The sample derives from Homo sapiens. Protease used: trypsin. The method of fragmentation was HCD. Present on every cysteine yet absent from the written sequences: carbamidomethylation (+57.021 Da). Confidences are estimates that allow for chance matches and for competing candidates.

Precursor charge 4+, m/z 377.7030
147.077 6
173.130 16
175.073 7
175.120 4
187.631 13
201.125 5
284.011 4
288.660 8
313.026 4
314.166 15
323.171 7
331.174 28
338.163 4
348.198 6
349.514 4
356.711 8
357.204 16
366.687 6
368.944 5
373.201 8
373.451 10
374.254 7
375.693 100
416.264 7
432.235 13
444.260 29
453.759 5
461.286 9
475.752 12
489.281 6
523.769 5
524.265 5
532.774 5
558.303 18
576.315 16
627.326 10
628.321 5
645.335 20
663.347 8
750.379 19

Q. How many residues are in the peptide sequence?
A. The peptide has 14 residues.

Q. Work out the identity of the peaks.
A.
175.120 → y1
374.254 → y3
187.631 → y3²⁺
489.281 → y4
576.315 → y5
288.660 → y5²⁺
663.347 → y6
750.379 → y7
375.693 → y7²⁺
432.235 → y8²⁺
475.752 → y9²⁺
532.774 → y10²⁺
331.174 → b3
444.260 → b4
558.303 → b5
645.335 → b6
323.171 → b6²⁺
366.687 → y7-H2O²⁺
523.769 → y10-H2O²⁺
524.265 → y10-NH3²⁺
627.326 → b6-H2O
314.166 → b6-H2O²⁺
416.264 → a4
373.201 → p-H2O⁴⁺
373.451 → p-NH3⁴⁺
147.077 → SS-CO internal
173.130 → SL-CO internal
175.073 → SS internal
201.125 → SL internal

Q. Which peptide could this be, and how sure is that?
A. RSSLNSISSSDAKR
Certainty: 0.99

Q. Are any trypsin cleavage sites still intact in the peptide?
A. missed=2; after R1 and K13.

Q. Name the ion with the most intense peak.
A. Peak m/z 375.693 -> y7²⁺: the last 7 residues (SSSDAKR), charge 2+.

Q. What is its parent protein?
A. Dual specificity calcium/calmodulin-dependent 3',5'-cyclic nucleotide phosphodiesterase 1C (PDE1C, Q14123), residues 467 to 480.